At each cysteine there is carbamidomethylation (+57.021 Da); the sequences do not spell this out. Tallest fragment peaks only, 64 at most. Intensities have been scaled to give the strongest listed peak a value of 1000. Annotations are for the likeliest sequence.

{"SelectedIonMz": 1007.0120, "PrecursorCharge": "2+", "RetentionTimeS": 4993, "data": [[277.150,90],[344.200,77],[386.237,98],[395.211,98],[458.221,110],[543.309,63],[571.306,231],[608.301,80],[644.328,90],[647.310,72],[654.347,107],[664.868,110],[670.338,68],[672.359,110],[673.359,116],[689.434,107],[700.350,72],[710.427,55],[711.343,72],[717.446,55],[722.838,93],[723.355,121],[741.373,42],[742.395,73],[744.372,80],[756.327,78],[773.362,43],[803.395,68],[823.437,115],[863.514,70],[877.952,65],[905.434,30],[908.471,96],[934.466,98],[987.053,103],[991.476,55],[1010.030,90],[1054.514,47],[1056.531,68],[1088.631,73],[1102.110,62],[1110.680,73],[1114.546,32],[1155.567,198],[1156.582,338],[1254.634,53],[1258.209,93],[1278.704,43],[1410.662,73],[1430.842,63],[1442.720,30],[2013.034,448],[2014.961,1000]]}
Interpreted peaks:
mz,ion
1054.514,y8
1155.567,y9
1254.634,y10
1442.720,y12
458.221,b5
571.306,b6
672.359,b7
934.466,y16-NH3(2+)
654.347,b7-H2O
741.373,b8-H2O
543.309,a6
Plausible peptides:
1. AGLTDLTSVTFDDIFLER (good, 90%)
PTMs: none; Chemical formula: C90H141N21O31; Theoretical neutral mass: 2012.0102 Da; Precursor error: -0.4 ppm; Share of listed intensity explained: 18%; Bond coverage: 6 of 17; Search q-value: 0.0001; Taxon: Flavobacterium johnsoniae; Measured neutral mass: 2012.009 Da

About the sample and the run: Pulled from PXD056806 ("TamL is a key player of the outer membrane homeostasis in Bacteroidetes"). Source species: Flavobacterium johnsoniae. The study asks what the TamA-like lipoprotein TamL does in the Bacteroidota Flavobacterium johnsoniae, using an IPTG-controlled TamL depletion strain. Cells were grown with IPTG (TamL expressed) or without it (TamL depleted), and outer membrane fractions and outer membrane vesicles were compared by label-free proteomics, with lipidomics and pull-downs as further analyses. The sample: medium: CYE medium. Digestion protease: trypsin. Measurements were performed with timsTOF Pro as the instrument.